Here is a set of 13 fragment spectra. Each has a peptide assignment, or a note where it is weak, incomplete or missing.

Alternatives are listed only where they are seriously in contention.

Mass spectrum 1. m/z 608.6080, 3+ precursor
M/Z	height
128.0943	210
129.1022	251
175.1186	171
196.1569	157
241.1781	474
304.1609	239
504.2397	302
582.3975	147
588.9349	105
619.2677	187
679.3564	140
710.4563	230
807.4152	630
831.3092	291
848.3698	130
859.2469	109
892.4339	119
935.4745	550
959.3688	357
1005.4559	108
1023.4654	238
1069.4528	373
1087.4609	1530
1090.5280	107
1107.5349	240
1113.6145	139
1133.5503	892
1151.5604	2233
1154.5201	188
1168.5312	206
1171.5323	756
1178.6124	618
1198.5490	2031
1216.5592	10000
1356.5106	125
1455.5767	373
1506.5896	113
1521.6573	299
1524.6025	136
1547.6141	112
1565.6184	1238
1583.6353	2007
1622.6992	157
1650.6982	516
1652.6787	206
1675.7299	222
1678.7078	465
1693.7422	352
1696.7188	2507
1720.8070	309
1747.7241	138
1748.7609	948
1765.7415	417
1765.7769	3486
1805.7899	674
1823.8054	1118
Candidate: KIQVLQQQADDAEER with an iron(III) ion in place of three protons (+52.911 Da); the site is not settled [40%]
Matched peaks:
- 175.1186: y1
- 304.1609: y2
- 504.2397: y4
- 619.2677: y5
- 582.3975: b5
- 710.4563: b6
- 1823.8054: precursor

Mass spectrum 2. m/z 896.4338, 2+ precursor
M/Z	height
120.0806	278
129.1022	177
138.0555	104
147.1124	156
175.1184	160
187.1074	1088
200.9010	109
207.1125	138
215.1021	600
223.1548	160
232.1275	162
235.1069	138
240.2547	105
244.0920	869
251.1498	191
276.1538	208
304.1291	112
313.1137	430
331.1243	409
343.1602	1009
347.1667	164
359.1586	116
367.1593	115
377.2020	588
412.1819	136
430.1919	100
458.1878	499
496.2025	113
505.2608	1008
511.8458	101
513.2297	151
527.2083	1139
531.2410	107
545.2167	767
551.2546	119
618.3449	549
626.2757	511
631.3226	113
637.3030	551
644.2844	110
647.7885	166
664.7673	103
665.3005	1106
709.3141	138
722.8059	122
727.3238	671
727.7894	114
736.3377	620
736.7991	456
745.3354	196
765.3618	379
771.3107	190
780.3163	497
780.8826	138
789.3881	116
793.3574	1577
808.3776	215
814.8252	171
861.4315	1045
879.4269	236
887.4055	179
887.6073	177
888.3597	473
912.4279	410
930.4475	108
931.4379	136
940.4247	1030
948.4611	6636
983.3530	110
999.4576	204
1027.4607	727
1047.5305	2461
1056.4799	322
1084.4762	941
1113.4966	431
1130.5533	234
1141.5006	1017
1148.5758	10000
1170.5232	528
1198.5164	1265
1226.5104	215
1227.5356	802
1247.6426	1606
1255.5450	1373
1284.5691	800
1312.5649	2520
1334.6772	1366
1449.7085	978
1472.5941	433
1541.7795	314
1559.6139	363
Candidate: DVQDSVTVSNEIQTT[Formyl]K [85%]; alternatively DVQDSVTVSNEIQT[Formyl]TK [5%]
Too few site-determining ions to place the modification firmly.
Error: -0.2 ppm
Protein match: F-actin-capping protein subunit alpha (Capza1, Q3UJV2)
Protein's organism: Mus musculus
Matched peaks for the leading candidate:
- 147.1124: y1
- 276.1538: y2
- 377.2020: y3
- 505.2608: y4
- 618.3449: y5
- 861.4315: y7
- 948.4611: y8
- 1047.5305: y9
- 1148.5758: y10
- 1247.6426: y11
- 1334.6772: y12
- 1449.7085: y13
- 789.3881: y14(2+)
- 215.1021: b2
- 343.1602: b3
- 458.1878: b4
- 545.2167: b5
- 644.2844: b6
- 745.3354: b7
- 931.4379: b9
- 129.1022: y1-H2O
- 930.4475: y8-H2O
- 527.2083: b5-H2O
- 626.2757: b6-H2O
- 727.3238: b7-H2O
- 1027.4607: b10-H2O
- 187.1074: a2
- 430.1919: a4
- 244.0920: QD internal
- 313.1137: QDS-H2O internal
- 331.1243: QDS internal

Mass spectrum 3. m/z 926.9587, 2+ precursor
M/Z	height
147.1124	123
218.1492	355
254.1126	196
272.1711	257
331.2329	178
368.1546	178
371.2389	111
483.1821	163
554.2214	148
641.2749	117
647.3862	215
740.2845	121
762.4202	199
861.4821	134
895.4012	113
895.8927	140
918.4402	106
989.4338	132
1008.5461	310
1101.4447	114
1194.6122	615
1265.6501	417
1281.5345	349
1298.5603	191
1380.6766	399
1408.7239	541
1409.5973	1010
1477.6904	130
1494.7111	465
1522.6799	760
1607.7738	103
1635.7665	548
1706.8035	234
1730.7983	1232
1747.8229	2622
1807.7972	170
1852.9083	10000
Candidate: TLN[Deamidated]DMRQEYEQLIAK [85%]
Error: -0.4 ppm
Protein match: Keratin, type I cytoskeletal 9 (KRT9, P35527)
Protein's organism: Homo sapiens
Matched peaks:
- 147.1124: y1
- 218.1492: y2
- 331.2329: y3
- 1408.7239: y11
- 989.4338: b8
- 1281.5345: b10
- 641.2749: b10(2+)
- 1409.5973: b11
- 1522.6799: b12
- 1635.7665: b13
- 1706.8035: b14
- 1607.7738: a13
- 918.4402: precursor-NH3(2+)
- 1852.9083: precursor

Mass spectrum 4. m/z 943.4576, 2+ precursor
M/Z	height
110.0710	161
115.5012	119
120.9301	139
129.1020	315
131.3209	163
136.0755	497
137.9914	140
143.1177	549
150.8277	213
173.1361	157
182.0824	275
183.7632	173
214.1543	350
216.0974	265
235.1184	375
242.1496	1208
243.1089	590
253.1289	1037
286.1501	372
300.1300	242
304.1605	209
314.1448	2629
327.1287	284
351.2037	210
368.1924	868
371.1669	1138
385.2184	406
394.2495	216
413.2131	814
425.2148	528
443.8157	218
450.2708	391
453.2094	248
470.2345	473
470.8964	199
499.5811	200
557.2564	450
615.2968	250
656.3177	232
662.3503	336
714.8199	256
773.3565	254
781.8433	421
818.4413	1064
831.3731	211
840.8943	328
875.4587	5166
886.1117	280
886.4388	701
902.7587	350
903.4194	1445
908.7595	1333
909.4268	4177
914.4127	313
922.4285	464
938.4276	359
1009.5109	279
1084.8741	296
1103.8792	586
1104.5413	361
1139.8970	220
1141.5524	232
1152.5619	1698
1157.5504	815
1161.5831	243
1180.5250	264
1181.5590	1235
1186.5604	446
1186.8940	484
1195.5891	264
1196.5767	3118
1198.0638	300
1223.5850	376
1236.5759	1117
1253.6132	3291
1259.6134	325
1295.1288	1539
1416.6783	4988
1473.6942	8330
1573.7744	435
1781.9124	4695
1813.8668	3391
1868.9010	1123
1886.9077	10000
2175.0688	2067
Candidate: no peptide assigned

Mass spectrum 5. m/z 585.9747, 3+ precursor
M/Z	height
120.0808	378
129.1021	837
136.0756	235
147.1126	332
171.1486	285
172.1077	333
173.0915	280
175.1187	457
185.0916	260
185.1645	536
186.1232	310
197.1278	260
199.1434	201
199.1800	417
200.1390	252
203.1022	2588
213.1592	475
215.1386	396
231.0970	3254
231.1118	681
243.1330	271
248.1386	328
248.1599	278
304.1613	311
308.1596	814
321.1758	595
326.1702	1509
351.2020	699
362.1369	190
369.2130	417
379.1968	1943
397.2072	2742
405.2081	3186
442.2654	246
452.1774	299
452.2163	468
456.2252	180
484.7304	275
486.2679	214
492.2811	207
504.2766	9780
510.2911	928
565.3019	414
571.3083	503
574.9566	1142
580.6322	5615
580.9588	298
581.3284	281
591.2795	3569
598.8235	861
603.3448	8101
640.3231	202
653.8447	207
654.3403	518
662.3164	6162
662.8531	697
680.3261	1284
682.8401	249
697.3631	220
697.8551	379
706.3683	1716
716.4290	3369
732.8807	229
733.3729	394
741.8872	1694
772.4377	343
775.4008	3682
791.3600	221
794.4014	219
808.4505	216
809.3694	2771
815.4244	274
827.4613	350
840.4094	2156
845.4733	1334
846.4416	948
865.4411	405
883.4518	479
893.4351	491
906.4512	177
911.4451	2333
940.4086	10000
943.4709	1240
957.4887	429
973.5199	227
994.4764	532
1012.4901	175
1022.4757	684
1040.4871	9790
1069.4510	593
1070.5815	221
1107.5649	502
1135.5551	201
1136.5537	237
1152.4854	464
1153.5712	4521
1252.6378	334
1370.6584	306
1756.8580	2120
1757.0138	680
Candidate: AKIEES[Formyl]PGAELVVTER [85%]
Error: -1.6 ppm
Protein match: Programmed cell death protein 1 (Pdcd1, Q02242)
Protein's organism: Mus musculus
Matched peaks:
- 175.1187: y1
- 304.1613: y2
- 405.2081: y3
- 504.2766: y4
- 603.3448: y5
- 716.4290: y6
- 845.4733: y7
- 1070.5815: y10
- 200.1390: b2
- 442.2654: b4
- 571.3083: b5
- 840.4094: b8
- 911.4451: b9
- 456.2252: b9(2+)
- 1040.4871: b10
- 1153.5712: b11
- 1252.6378: b12
- 486.2679: y4-H2O
- 827.4613: y7-H2O
- 893.4351: b9-H2O
- 1022.4757: b10-H2O
- 1135.5551: b11-H2O
- 1136.5537: b11-NH3
- 883.4518: a9
- 1012.4901: a10

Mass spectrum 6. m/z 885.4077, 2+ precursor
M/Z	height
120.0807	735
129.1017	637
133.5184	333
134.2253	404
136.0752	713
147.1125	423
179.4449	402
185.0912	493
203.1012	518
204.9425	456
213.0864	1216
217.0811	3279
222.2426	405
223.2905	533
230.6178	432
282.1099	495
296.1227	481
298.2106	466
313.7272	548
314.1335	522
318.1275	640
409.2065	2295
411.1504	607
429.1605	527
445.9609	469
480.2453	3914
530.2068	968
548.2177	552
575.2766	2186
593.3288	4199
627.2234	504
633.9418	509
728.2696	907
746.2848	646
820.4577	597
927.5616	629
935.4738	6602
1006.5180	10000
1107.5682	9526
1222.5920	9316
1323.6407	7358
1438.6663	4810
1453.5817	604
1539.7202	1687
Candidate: ETTDTDTADQVIAS[Formyl]FK [90%]
Error: +0.3 ppm
Protein match: Alpha-actinin-4 (Actn4, P57780)
Protein's organism: Mus musculus
Matched peaks:
- 147.1125: y1
- 409.2065: y3
- 480.2453: y4
- 593.3288: y5
- 820.4577: y7
- 935.4738: y8
- 1006.5180: y9
- 1107.5682: y10
- 1222.5920: y11
- 1323.6407: y12
- 1438.6663: y13
- 1539.7202: y14
- 548.2177: b5
- 129.1017: y1-H2O
- 213.0864: b2-H2O
- 314.1335: b3-H2O
- 429.1605: b4-H2O
- 530.2068: b5-H2O
- 746.2848: b7-H2O
- 203.1012: a2
- 217.0811: TD internal
- 318.1275: TTD internal
- 120.0807: F immonium

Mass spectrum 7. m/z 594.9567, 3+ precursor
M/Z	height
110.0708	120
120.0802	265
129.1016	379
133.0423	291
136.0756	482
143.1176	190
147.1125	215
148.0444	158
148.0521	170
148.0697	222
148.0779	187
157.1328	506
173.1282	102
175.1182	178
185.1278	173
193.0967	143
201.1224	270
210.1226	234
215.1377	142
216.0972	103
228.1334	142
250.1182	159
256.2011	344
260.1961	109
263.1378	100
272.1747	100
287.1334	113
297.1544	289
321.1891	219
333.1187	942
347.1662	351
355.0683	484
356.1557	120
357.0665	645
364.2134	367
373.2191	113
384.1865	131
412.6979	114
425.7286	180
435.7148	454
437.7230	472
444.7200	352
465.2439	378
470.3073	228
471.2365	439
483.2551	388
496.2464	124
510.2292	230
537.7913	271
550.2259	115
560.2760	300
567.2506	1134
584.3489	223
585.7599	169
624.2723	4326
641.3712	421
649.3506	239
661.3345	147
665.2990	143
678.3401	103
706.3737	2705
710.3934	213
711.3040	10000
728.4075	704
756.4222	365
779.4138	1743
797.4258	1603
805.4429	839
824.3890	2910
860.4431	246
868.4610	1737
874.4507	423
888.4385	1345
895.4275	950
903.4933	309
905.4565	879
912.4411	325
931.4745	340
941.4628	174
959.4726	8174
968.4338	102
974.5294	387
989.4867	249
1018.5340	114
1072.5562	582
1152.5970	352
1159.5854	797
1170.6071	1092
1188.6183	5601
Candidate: RISIGGGSC[Carbamidomethyl]AISGGYGS[Formyl]R [85%]
Error: +0.2 ppm
Matched peaks:
- 175.1182: y1
- 347.1662: y3
- 510.2292: y4
- 567.2506: y5
- 624.2723: y6
- 711.3040: y7
- 356.1557: y7(2+)
- 824.3890: y8
- 412.6979: y8(2+)
- 895.4275: y9
- 470.3073: b4
- 584.3489: b6
- 641.3712: b7
- 321.1891: b7(2+)
- 728.4075: b8
- 888.4385: b9
- 444.7200: b9(2+)
- 959.4726: b10
- 1072.5562: b11
- 1159.5854: b12
- 550.2259: y5-NH3
- 710.3934: b8-H2O
- 435.7148: b9-H2O(2+)
- 941.4628: b10-H2O
- 471.2365: b10-H2O(2+)
- 860.4431: a9
- 931.4745: a10
- 157.1328: AI-CO internal
- 173.1282: IS-CO internal
- 185.1278: AI internal
- 201.1224: IS internal
- 228.1334: IGG internal
- 133.0423: C(cam) immonium
- 136.0756: Y immonium

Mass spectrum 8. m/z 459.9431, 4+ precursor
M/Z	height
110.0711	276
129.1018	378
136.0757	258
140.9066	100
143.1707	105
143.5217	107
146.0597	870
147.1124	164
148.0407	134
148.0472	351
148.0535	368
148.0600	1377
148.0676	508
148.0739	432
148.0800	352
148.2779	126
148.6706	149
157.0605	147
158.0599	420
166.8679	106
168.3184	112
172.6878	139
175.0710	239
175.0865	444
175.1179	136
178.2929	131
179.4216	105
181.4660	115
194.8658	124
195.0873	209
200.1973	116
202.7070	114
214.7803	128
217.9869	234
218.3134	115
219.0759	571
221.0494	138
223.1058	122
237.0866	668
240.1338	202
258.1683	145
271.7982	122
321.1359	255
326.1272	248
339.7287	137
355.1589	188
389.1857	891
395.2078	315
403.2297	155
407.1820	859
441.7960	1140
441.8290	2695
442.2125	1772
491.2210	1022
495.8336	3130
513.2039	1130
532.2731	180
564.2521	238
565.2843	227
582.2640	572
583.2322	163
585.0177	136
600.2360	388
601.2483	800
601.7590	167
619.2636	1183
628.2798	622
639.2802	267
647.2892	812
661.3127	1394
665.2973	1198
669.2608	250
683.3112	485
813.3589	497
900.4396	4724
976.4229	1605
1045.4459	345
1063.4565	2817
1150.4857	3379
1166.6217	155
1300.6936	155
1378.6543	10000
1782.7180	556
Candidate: HGSSSGSSSSYGQHGS[Formyl]GSR [45%]; alternatively HGSSSGSSSSYGQHGSGS[Formyl]R [45%]
Too few site-determining ions to place the modification firmly.
Protein match: Hornerin (HRNR, Q86YZ3)
Protein's organism: Homo sapiens
Matched peaks for the leading candidate:
- 175.1179: y1
- 491.2210: y5
- 628.2798: y6
- 813.3589: y8
- 407.1820: y8(2+)
- 976.4229: y9
- 1063.4565: y10
- 355.1589: y10(3+)
- 1150.4857: y11
- 619.2636: y12(2+)
- 195.0873: b2
- 513.2039: b6
- 600.2360: b7
- 1045.4459: y10-H2O
- 669.2608: b8-H2O
- 110.0711: H immonium
- 136.0757: Y immonium

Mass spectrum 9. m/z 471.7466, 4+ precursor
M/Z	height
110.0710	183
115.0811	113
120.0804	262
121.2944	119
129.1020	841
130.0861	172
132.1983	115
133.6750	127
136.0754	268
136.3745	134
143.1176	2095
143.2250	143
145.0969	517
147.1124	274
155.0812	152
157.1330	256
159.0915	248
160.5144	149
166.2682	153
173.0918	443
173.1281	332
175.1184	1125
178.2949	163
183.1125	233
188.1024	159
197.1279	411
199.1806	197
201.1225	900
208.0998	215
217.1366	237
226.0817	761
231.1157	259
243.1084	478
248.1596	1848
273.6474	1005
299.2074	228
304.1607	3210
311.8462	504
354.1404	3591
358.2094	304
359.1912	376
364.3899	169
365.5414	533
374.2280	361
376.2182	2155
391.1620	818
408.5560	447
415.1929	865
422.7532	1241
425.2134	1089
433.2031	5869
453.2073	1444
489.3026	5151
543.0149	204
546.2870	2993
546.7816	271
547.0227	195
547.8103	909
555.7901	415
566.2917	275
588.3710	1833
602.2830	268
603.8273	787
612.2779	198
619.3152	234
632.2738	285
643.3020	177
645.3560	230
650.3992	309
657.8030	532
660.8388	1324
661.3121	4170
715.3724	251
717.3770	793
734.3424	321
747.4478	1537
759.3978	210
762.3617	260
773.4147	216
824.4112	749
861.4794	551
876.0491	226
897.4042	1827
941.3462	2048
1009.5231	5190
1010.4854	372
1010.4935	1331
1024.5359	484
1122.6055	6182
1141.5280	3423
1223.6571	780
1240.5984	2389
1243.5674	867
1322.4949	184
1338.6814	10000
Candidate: [Carbamidomethyl]-LKNKHEAMITDLEER [65%]; alternatively LK[Carbamidomethyl]NKHEAMITDLEER [5%]
Too few site-determining ions to place the modification firmly.
Matched peaks for the leading candidate:
- 175.1184: y1
- 304.1607: y2
- 433.2031: y3
- 546.2870: y4
- 273.6474: y4(2+)
- 661.3121: y5
- 762.3617: y6
- 299.2074: b2
- 1009.5231: b8
- 1122.6055: b9
- 1223.6571: b10
- 408.5560: b10(3+)
- 1338.6814: b11
- 415.1929: y3-H2O
- 208.0998: y3-H2O(2+)
- 643.3020: y5-H2O
- 660.8388: b11-H2O(2+)
- 717.3770: b12-H2O(2+)
- 143.1176: a1
- 110.0710: H immonium

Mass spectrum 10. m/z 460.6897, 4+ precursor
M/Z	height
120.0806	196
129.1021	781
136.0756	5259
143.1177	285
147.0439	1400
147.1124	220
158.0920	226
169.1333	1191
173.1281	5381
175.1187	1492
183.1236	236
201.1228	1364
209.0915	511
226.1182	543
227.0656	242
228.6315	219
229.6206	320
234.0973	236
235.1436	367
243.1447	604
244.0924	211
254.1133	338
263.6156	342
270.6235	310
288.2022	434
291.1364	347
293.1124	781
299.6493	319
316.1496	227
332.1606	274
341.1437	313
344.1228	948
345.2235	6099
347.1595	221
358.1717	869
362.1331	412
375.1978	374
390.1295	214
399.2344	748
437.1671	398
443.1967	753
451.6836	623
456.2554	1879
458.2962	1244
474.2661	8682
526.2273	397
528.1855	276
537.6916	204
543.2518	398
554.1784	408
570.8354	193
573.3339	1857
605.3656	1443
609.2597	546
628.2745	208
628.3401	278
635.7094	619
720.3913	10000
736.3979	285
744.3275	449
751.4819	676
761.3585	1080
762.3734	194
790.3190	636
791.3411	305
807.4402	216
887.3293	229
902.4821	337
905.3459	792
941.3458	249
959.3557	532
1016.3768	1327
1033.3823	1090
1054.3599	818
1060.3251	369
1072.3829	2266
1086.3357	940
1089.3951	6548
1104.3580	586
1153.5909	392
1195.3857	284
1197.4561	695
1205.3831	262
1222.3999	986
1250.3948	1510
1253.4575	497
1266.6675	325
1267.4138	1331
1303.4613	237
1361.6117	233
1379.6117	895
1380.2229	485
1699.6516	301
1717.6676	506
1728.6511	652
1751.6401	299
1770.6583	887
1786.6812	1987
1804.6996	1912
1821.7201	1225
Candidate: NKDQGTYEDYVEGLR, carrying an iron(III) ion in place of three protons (+52.911 Da) at an undetermined site [90%]
Protein match: Myosin light polypeptide 6 (Myl6, Q60605)
Protein's organism: Mus musculus
Matched peaks:
- 175.1187: y1
- 288.2022: y2
- 345.2235: y3
- 474.2661: y4
- 573.3339: y5
- 736.3979: y6
- 1033.3823: y8
- 243.1447: b2
- 358.1717: b3
- 543.2518: b5
- 1267.4138: b10
- 158.0920: y1-NH3
- 456.2554: y4-H2O
- 228.6315: y4-H2O(2+)
- 226.1182: b2-NH3
- 341.1437: b3-NH3
- 526.2273: b5-NH3
- 263.6156: b5-NH3(2+)
- 1086.3357: b9-H2O
- 136.0756: Y immonium

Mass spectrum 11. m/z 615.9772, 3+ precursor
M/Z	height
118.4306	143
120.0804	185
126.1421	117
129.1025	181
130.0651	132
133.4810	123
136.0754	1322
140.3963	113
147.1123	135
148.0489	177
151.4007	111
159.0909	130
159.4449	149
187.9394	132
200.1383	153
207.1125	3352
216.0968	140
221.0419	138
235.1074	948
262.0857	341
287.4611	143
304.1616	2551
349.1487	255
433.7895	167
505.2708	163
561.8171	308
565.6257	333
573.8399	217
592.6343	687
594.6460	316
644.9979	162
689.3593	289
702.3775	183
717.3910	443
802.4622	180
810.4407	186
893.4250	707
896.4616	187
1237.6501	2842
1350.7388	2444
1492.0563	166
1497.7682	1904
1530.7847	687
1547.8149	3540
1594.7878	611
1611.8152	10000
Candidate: AYNM[Oxidation]LDIIH[Carbamidomethyl]AVIDER [75%]
Matched peaks:
- 304.1616: y2
- 702.3775: y6
- 896.4616: y7
- 505.2708: y8(2+)
- 561.8171: y9(2+)
- 1237.6501: y10
- 1350.7388: y11
- 1497.7682: y12
- 1611.8152: y13
- 235.1074: b2
- 349.1487: b3
- 1547.8149: y13-CH4SO
- 1594.7878: y13-NH3
- 207.1125: a2
- 594.6460: precursor-CH4SO(3+)
- 262.0857: NM[Oxidation] internal
- 136.0754: Y immonium

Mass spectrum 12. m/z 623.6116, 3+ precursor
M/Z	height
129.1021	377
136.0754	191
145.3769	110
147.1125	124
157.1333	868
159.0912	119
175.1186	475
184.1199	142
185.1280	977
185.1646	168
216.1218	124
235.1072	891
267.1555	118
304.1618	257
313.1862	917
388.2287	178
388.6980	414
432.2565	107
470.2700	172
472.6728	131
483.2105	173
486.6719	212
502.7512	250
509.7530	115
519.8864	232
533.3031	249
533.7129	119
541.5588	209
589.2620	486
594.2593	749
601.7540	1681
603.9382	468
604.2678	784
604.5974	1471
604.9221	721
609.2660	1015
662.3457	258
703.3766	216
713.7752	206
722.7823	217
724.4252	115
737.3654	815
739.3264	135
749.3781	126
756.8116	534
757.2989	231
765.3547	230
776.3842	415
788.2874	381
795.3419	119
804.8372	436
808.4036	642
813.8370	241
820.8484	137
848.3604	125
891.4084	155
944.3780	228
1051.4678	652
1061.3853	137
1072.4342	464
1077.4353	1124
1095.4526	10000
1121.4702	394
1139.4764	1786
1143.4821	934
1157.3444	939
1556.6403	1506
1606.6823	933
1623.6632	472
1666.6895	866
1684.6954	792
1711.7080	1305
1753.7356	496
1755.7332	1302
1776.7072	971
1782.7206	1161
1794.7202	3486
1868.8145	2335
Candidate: IAQLEEQLDNETKER with an iron(III) ion in place of three protons (+52.911 Da); the site is not settled [90%]
Protein match: Myosin-9 (Myh9, Q8VDD5)
Protein's organism: Mus musculus
Matched peaks:
- 175.1186: y1
- 304.1618: y2
- 432.2565: y3
- 533.3031: y4
- 267.1555: y4(2+)
- 662.3457: y5
- 776.3842: y6
- 388.6980: y6(2+)
- 891.4084: y7
- 502.7512: y8(2+)
- 1556.6403: y12
- 1684.6954: y13
- 1755.7332: y14
- 185.1280: b2
- 313.1862: b3
- 1666.6895: y13-H2O
- 157.1333: a2
- 1868.8145: precursor

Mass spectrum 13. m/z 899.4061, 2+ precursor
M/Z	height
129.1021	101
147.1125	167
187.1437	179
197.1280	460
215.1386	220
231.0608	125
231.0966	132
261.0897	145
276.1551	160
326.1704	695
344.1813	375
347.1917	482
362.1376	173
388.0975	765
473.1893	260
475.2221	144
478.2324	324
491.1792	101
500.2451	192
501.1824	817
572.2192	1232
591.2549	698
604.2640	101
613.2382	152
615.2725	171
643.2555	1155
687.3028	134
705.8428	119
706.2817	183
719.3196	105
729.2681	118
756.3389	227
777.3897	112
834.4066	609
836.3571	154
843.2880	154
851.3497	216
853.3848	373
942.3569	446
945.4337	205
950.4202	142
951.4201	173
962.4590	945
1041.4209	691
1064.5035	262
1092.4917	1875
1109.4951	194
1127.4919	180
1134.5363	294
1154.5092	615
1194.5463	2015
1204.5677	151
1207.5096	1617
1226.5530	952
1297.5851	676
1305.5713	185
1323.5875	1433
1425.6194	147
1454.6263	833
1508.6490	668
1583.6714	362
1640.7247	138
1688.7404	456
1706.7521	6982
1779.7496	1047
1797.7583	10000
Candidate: LTEMETMQS[Formyl]QLMAEK [85%]
Error: -1.0 ppm
Protein match: Myosin-9 (Myh9, Q8VDD5)
Protein's organism: Mus musculus
Matched peaks:
- 147.1125: y1
- 276.1551: y2
- 347.1917: y3
- 478.2324: y4
- 834.4066: y7
- 962.4590: y8
- 1194.5463: y10
- 1323.5875: y11
- 1454.6263: y12
- 1583.6714: y13
- 215.1386: b2
- 344.1813: b3
- 475.2221: b4
- 604.2640: b5
- 836.3571: b7
- 129.1021: y1-H2O
- 945.4337: y8-NH3
- 1305.5713: y11-H2O
- 197.1280: b2-H2O
- 326.1704: b3-H2O
- 687.3028: b6-H2O
- 187.1437: a2
- 362.1376: TEM internal
- 491.1792: TEME internal

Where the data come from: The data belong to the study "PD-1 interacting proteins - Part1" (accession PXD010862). Sample origin: Mus musculus. The study identifies proteins interacting with the coinhibitory receptor PD-1 in primary mouse CD4+ effector T cells by affinity purification of endogenously Twin-Strep-tagged PD-1 followed by mass spectrometry. Cells from PD-1-OST knock-in mice and from wild-type control mice were left unstimulated or treated with pervanadate for 2, 5 or 15 min, in three independent biological replicates. Short-term expanded CD4+ T cells were lysed in n-dodecyl-β-maltoside buffer. Affinity purification was on Strep-Tactin beads with D-biotin elution, then tryptic digestion. Analysis was on an Orbitrap Fusion Lumos using DDA HCD for the spectral library and SWATH-MS for quantification. The enzyme used for digestion was trypsin. MS/MS acquired on Orbitrap Fusion Lumos. Peaks come from MaxQuant's processed lists, in which most multiply charged fragments are given as 1+.